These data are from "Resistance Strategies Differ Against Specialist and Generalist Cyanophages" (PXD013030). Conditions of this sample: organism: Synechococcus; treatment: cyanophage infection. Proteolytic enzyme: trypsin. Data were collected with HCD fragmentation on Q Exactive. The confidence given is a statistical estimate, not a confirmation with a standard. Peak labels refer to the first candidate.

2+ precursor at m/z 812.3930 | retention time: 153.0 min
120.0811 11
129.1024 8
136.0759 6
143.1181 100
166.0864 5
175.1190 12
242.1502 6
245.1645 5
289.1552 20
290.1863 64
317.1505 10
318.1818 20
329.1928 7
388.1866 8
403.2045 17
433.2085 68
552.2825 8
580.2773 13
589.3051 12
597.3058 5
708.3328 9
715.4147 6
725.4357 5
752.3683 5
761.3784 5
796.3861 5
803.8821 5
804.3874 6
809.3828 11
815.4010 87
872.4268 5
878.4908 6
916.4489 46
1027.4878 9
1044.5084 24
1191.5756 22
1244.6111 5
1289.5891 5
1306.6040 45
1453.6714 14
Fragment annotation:
120.0811 imm. F
143.1181 a1
175.1190 y1
290.1863 a2
318.1818 b2
403.2045 y4
433.2085 b3
552.2825 a4
580.2773 b4
589.3051 y6
708.3328 b5
803.8821 parent-NH3 2+
804.3874 parent-NH3 2+ M+1
809.3828 b6
815.4010 y8
916.4489 y9
1027.4878 y10-NH3
1044.5084 y10
1191.5756 y11
1306.6040 y12
1453.6714 y13
Best candidate: [+57.0215]-IFDFQTPESVGGNR
Reliability: 85%
Molecular formula: C71H106N20O24 | Theoretical neutral mass: 1622.7689 Da | Mass error: +1.6 ppm | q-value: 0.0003 | Measured neutral mass: 1622.771 Da